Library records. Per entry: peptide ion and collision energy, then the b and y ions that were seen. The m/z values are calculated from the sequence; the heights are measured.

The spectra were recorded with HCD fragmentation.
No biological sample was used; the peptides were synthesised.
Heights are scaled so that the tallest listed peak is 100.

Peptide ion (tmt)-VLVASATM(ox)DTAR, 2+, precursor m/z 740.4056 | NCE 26
175.119 / 29 "y1"
246.156 / 7 "y2"
329.239 / 100 "b1"
347.204 / 98 "y3"
442.323 / 67 "b2"
541.391 / 74 "b3"
612.428 / 48 "b4"
710.314 / 8 "y6"
770.497 / 16 "b6"
781.351 / 10 "y7"
868.383 / 34 "y8"
871.545 / 12 "b7"
939.420 / 62 "y9"
1038.488 / 37 "y10"
1133.607 / 54 "b9"
1151.573 / 74 "y11"

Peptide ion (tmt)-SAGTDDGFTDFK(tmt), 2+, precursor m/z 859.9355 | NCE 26
317.202 / 16 "b1"
376.276 / 21 "y1"
388.239 / 14 "b2"
445.261 / 4 "b3"
523.344 / 100 "y2"
546.308 / 9 "b4"
638.371 / 8 "y3"
661.335 / 49 "b5"
739.419 / 9 "y4"
776.362 / 79 "b6"
833.384 / 4 "b7"
886.487 / 5 "y5"
943.509 / 64 "y6"
980.452 / 4 "b8"
1058.536 / 33 "y7"
1081.500 / 4 "b9"
1173.562 / 6 "y8"
1196.527 / 68 "b10"
1274.610 / 3 "y9"
1331.632 / 8 "y10"
1343.595 / 7 "b11"
1402.669 / 9 "y11"

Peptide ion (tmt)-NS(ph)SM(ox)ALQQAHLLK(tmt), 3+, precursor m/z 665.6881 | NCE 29
344.213 / 5 "b1"
370.255 / 43 "y4^2+"
376.276 / 60 "y1"
405.774 / 12 "y5^2+"
469.803 / 6 "y6^2+"
489.360 / 100 "y2"
511.211 / 6 "b2"
533.832 / 7 "y7^2+"
590.374 / 6 "y8^2+"
598.244 / 2 "b3"
602.444 / 66 "y3"
625.893 / 11 "y9^2+"
697.310 / 22 "b10^2+"
739.503 / 39 "y4"
742.926 / 7 "y11^2+"
753.852 / 8 "b11^2+"
810.394 / 3 "b12^2+"
810.540 / 16 "y5"
816.316 / 16 "b5"
929.400 / 10 "b6"
938.598 / 8 "y6"
1057.459 / 5 "b7"
1066.657 / 3 "y7"
1185.517 / 5 "b8"
1256.554 / 6 "b9"

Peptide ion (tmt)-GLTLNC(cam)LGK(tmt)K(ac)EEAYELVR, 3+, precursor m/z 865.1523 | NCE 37
175.119 / 100 "y1"
274.187 / 7 "y2"
287.192 / 33 "b1"
387.271 / 35 "y3"
400.276 / 39 "b2"
501.323 / 38 "b3"
516.314 / 8 "y4"
614.407 / 23 "b4"
679.377 / 7 "y5"
708.426 / 14 "b9^2+"
728.450 / 30 "b5"
750.414 / 30 "y6"
768.435 / 5 "y10^2+"
793.479 / 7 "b10^2+"
796.946 / 8 "y11^2+"
853.488 / 4 "y12^2+"
858.000 / 5 "b11^2+"
879.457 / 11 "y7"
888.481 / 18 "b6"
922.521 / 8 "b12^2+"
933.503 / 4 "y13^2+"
958.040 / 5 "b13^2+"
990.525 / 6 "y14^2+"
1001.565 / 4 "b7"
1008.500 / 13 "y8"
1104.093 / 5 "b15^2+"
1178.605 / 11 "y9"
1210.169 / 8 "b17^2+"

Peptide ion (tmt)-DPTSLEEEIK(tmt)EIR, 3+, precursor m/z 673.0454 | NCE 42
175.119 / 46 "y1"
288.203 / 59 "y2"
345.197 / 100 "b1"
387.755 / 2 "y4^2+"
417.246 / 6 "y3"
442.250 / 4 "b2"
444.297 / 12 "y5^2+"
508.819 / 7 "y6^2+"
543.298 / 12 "b3"
573.340 / 8 "y7^2+"
630.330 / 32 "b4"
637.861 / 3 "y8^2+"
694.403 / 3 "y9^2+"
737.919 / 8 "y10^2+"
743.414 / 16 "b5"
774.503 / 6 "y4"
788.443 / 6 "y11^2+"
800.945 / 9 "b10^2+"
836.970 / 42 "y12^2+"
865.467 / 11 "b11^2+"
872.456 / 17 "b6"
887.588 / 7 "y5"
922.009 / 5 "b12^2+"
1001.499 / 12 "b7"
1016.630 / 6 "y6"
1130.542 / 12 "b8"
1145.673 / 8 "y7"
1243.625 / 4 "b9"
1274.715 / 11 "y8"
1387.799 / 4 "y9"
1474.831 / 8 "y10"
1575.879 / 3 "y11"

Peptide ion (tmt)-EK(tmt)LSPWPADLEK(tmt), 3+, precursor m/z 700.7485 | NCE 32
358.739 / 6 "b2^2+"
359.213 / 3 "b1"
376.276 / 23 "y1"
415.281 / 11 "b3^2+"
451.263 / 35 "y6^2+"
458.797 / 58 "b4^2+"
505.318 / 22 "y2"
507.323 / 10 "b5^2+"
544.303 / 2 "y7^2+"
592.829 / 3 "y8^2+"
600.363 / 100 "b6^2+"
618.402 / 33 "y3"
648.889 / 6 "b7^2+"
684.408 / 14 "b8^2+"
716.471 / 4 "b2"
733.429 / 27 "y4"
741.922 / 31 "b9^2+"
798.464 / 5 "b10^2+"
804.466 / 21 "y5"
829.555 / 6 "b3"
862.985 / 5 "b11^2+"
871.516 / 3 "y11^2+"
901.519 / 81 "y6"
916.587 / 15 "b4"
1087.599 / 5 "y7"
1184.651 / 9 "y8"
1199.719 / 14 "b6"
1271.683 / 2 "y9"

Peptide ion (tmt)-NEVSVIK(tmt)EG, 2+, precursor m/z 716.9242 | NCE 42
344.213 / 40 "b1"
473.256 / 99 "b2"
562.340 / 48 "y3"
572.324 / 49 "b3"
614.887 / 8 "b7^2+"
659.356 / 100 "b4"
675.424 / 33 "y4"
758.425 / 57 "b5"
774.492 / 12 "y5"
861.524 / 27 "y6"
871.509 / 31 "b6"
960.593 / 12 "y7"
1089.635 / 8 "y8"

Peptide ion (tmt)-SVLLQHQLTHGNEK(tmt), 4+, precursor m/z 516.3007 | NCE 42
317.202 / 21 "b1"
343.196 / 1 "y7^3+"
376.276 / 32 "y1"
407.224 / 15 "y5^2+"
416.271 / 72 "b2"
454.282 / 14 "b6^2+"
457.748 / 3 "y6^2+"
505.318 / 18 "y2"
514.290 / 3 "y7^2+"
518.311 / 18 "b7^2+"
529.355 / 100 "b3"
574.853 / 4 "b8^2+"
578.320 / 1 "y8^2+"
619.361 / 14 "y3"
642.439 / 45 "b4"
646.849 / 3 "y9^2+"
676.383 / 41 "y4"
770.497 / 22 "b5"
813.442 / 9 "y5"
907.556 / 2 "b6"
914.489 / 6 "y6"
1027.573 / 3 "y7"

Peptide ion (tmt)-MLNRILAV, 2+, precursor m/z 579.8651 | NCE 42
118.086 / 15 "y1"
189.123 / 23 "y2"
361.211 / 65 "b1"
372.723 / 100 "b4^2+"
429.265 / 16 "b5^2+"
474.295 / 74 "b2"
485.807 / 26 "b6^2+"
521.326 / 9 "b7^2+"
588.338 / 39 "b3"
685.436 / 12 "y6"
798.520 / 19 "y7"
857.523 / 5 "b5"

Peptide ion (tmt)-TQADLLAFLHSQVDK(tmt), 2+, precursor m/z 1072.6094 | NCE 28
331.218 / 8 "b1"
376.276 / 100 "y1"
491.303 / 16 "y2"
530.314 / 13 "b3"
590.371 / 16 "y3"
645.341 / 62 "b4"
718.430 / 12 "y4"
758.425 / 23 "b5"
805.462 / 33 "y5"
871.509 / 38 "b6"
942.546 / 85 "b7"
1055.605 / 29 "y7"
1089.614 / 34 "b8"
1202.673 / 59 "y8"
1273.710 / 24 "y9"
1339.757 / 12 "b10"
1386.794 / 17 "y10"
1499.878 / 29 "y11"
1768.943 / 24 "b14"